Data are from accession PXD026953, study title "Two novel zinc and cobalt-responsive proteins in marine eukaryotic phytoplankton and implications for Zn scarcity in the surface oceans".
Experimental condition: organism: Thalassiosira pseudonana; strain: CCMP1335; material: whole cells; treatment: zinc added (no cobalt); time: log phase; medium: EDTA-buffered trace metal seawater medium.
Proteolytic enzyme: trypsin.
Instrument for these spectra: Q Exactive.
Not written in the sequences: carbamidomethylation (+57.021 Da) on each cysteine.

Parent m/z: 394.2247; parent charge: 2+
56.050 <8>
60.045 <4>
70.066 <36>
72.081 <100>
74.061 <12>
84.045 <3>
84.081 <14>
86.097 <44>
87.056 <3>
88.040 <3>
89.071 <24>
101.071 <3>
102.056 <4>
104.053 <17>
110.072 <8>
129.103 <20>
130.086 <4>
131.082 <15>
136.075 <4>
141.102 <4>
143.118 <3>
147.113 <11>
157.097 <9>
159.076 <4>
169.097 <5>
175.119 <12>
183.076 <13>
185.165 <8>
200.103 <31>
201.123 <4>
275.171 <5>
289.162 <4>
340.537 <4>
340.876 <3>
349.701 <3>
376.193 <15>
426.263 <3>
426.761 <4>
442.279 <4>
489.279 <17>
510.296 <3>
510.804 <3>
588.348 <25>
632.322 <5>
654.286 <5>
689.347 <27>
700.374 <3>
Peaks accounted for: 175.119 (y1); 289.162 (y3); 376.193 (y4); 489.279 (y5); 588.348 (y6); 200.103 (b2); 349.701 (y7-H2O++); 183.076 (b2-NH3); 201.123 (int. LS); 60.045 (imm S); 72.081 (imm V); 84.045 (imm Q-NH3); 86.097 (imm L/I); 101.071 (imm Q)
Match: AQVLSGGR, probability 0.99
Chemical formula: C32H58N12O11; Monoisotopic mass: 786.4348 Da; Precursor mass error: +0.1 ppm; Cleavages seen: 5 of 7; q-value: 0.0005; Observed mass: 786.435 Da